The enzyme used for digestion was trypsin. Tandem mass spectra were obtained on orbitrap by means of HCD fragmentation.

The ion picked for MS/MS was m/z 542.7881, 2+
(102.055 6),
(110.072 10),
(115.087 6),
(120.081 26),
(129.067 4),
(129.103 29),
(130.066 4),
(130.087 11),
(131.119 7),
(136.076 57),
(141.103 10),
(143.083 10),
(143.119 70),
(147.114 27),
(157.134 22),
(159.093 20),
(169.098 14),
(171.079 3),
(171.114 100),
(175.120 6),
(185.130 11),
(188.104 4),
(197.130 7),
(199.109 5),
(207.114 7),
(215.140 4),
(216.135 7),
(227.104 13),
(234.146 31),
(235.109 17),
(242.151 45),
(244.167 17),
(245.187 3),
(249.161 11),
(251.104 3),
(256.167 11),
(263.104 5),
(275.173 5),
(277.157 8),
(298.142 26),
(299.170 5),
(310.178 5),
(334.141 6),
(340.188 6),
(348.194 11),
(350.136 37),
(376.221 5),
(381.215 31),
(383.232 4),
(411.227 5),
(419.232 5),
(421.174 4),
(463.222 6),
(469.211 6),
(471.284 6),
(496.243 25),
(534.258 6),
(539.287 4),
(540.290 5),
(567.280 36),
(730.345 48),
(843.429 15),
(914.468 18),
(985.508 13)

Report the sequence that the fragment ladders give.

The neutral mass of the precursor (m/z 542.7881, 2+) is 1083.562 Da.

Reading the y ions from the C-terminus, with water plus a proton (19.018) as the start:
y1 147.114: +128.096 = K
y2 234.146: +87.032 = S
y3 381.215: +147.069 = F
y4 496.243: +115.028 = D
y5 567.280: +71.037 = A
y6 730.345: +163.065 = Y
y7 843.429: +113.084 = L/I
y8 914.468: +71.039 = A
y9 985.508: +71.040 = A
End of the y ladder to MH+: 99.06 = V

Start at 1.007 (a proton) and follow the b series from the N-terminus:
b2 171.114: +170.107 = a mass that would fit A + V, or G + L/I
b3 242.151: +71.037 = A

The matching sequence is VAALYADFSK, which has a calculated mass of 1083.560 Da. The masses do not tell L from I, so that choice is not read from the ladders.

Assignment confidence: 99%
Labelled peaks:
115.087,internal-AA-28
120.081,Imm-F
129.103,y1-18
130.087,y1-17
136.076,Imm-Y
143.083,internal-AA
143.119,a2
147.114,y1
157.134,internal-AL-28
171.114,b2
185.130,internal-AL
207.114,internal-YA-28
216.135,y2-18
234.146,y2
235.109,internal-YA
242.151,b3
249.161,internal-LY-28
256.167,internal-AAL
263.104,internal-DF
277.157,internal-LY
334.141,internal-ADF
348.194,internal-ALY
350.136,internal-YAD
381.215,y3
419.232,internal-AALY
421.174,internal-ADFS
463.222,internal-LYAD
496.243,y4
567.280,y5
730.345,y6
843.429,y7
914.468,y8
985.508,y9